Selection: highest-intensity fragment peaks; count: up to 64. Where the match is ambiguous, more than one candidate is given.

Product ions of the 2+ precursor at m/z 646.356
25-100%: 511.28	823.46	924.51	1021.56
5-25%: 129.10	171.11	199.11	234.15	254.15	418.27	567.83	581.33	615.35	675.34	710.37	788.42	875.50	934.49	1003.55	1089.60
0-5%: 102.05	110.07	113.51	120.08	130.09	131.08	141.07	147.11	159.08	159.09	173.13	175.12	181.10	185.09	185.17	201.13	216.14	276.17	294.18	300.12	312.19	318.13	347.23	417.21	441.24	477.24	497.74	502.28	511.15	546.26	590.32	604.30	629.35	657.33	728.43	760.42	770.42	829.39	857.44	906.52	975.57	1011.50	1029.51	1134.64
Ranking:
1) TTDVFIPLETR, probability 0.90
Elemental formula: C58H94N14O19 | Theoretical neutral mass: 1290.6820 Da | Matched intensity: 13% | Bond coverage: 7 of 10 | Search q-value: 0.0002 | Source protein: N-acetylmuramoyl-L-alanine amidase (C3Y92_01470, A0A4P6HXJ6) | Location: 463-473 | Neutral mass: 1290.697 Da | Residues the ladder does not order: P7-E9
Annotated peaks: y1 (175.12); y2 (276.17); y5 (615.35); y6 (728.43); y7 (875.50); y9 (1089.60); b3 (318.13); b4 (417.21); b2-H2O (185.09); b3-H2O (300.12); b5-H2O (546.26); immonium E (102.05); immonium F (120.08)
Another precursor seems to contribute: ASLPTIEYALSK (2+), giving y1 (147.11); b2 (159.08); y2 (234.15); y3 (347.23); y4 (418.27); y5 (581.33); y6 (710.37); y7 (823.46); y8 (924.51); y9 (1021.56); y10 (1134.64)

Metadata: The proteins underwent trypsin digestion. MS/MS on Orbitrap Exploris 480, fragmentation by HCD.